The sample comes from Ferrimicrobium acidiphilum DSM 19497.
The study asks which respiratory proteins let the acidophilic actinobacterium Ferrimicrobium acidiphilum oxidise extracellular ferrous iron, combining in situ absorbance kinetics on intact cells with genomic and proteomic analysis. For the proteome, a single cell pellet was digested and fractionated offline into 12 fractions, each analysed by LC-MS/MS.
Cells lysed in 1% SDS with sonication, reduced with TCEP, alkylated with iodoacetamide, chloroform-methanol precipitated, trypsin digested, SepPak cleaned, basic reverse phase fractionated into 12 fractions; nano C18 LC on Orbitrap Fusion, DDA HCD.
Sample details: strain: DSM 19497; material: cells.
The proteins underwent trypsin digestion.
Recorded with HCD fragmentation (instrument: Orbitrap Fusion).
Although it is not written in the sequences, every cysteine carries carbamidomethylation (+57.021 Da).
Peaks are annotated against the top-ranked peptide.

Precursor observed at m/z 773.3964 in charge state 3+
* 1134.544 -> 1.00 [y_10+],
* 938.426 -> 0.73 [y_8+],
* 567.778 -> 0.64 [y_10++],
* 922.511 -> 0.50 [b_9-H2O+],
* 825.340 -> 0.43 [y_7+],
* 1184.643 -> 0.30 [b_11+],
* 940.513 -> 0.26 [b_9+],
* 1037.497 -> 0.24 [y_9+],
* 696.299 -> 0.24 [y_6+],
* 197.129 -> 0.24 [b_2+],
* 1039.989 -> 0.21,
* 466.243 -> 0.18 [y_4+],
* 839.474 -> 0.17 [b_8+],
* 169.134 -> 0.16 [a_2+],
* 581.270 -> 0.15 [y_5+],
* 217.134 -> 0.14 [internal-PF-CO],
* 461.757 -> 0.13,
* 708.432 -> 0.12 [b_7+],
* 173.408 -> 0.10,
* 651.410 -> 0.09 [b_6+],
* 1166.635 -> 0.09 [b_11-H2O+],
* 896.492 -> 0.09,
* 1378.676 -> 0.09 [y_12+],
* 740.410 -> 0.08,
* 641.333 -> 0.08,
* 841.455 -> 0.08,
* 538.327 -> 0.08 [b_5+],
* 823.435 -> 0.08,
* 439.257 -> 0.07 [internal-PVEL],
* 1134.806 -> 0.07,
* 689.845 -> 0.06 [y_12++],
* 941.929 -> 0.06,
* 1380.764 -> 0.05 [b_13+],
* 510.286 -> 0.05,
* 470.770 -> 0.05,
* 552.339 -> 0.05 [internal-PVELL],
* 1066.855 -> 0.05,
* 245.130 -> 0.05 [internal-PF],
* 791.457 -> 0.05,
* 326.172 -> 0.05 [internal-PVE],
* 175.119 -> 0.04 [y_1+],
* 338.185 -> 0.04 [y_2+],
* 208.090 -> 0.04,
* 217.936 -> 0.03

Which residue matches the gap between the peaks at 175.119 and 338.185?
The two peaks differ by 163.066; this matches tyrosine (Y), residue mass 163.063.

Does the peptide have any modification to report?
No modifications to list.

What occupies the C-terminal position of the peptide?
Arginine (R).

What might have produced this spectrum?
VPVELLGMTPFPVIEDDGAYR - firm, 98%

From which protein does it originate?
maltose alpha-D-glucosyltransferase (treS, A0A0D8FYM6), residues 521 to 541.

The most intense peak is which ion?
The signal at m/z 1134.544 corresponds to y_10+, namely the last 10 residues (PVIEDDGAYR), charge 1+.

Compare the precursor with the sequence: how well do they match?
Since the calculated m/z is 773.3961, the error works out to +0.4 ppm.

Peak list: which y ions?
y1, y2, y4, y5, y6, y7, y8, y9, y10 and y12.